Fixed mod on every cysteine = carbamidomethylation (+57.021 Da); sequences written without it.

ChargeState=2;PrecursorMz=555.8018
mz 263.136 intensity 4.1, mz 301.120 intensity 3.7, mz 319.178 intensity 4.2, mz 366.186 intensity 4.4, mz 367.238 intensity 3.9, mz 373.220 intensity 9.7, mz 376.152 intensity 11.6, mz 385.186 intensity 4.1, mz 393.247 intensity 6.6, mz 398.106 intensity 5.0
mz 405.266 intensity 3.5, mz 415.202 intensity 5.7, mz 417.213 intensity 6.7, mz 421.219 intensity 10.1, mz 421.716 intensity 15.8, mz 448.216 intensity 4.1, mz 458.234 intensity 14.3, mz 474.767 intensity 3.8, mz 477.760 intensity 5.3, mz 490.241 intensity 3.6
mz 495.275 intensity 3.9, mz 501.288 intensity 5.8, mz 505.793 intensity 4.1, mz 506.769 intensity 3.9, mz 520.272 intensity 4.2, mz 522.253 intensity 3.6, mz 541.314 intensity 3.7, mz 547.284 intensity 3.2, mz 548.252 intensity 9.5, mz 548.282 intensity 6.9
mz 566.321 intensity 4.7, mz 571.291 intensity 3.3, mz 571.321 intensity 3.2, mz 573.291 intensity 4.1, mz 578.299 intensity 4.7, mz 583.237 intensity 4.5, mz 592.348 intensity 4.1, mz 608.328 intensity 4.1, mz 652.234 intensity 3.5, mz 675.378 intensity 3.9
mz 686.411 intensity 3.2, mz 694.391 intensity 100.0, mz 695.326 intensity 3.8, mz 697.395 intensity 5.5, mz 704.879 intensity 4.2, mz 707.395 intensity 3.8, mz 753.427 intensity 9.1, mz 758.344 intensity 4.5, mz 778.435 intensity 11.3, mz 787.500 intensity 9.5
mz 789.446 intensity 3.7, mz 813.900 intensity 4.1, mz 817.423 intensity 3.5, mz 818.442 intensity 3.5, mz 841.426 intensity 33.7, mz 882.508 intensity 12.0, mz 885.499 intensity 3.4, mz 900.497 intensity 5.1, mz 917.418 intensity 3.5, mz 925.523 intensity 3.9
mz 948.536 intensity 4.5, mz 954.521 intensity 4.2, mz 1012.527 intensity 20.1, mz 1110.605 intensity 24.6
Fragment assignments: 694.391: y6; 841.426: y7; 1110.605: parent; 421.219: y7++; 753.427: b8-CH4SO; 548.282: int PGFVF; 417.213: b4; 393.247: y3; 415.202: int GIM(+15.99)P; 477.760: y8++; 900.497: b9-CH4SO; 954.521: y8; 817.423: b8; 571.291: b6; 547.284: parent-NH3++
Peptide: VGIM(+15.99)PGFVFK, secure, 99%
Modified residues: oxidation on M4; Molecular formula: C54H83N11O12S; Calculated mass: 1109.5943 Da; Intensity explained: 45%; Bond coverage: 6 of 9; Source protein: Succinate--CoA ligase [ADP-forming] subunit alpha (sucD, A0A1J7CGN8); Protein positions: 135-144; Taxon: Flavobacterium johnsoniae; Precursor neutral mass: 1109.589 Da; Order not shown by the fragments: V1-G2, P5-G6, F9-K10

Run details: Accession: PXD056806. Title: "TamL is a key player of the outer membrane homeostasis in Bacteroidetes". This one is from Flavobacterium johnsoniae. Conditions of this sample: medium: CYE medium. Proteolysis was carried out with trypsin. Spectra were acquired on timsTOF Pro.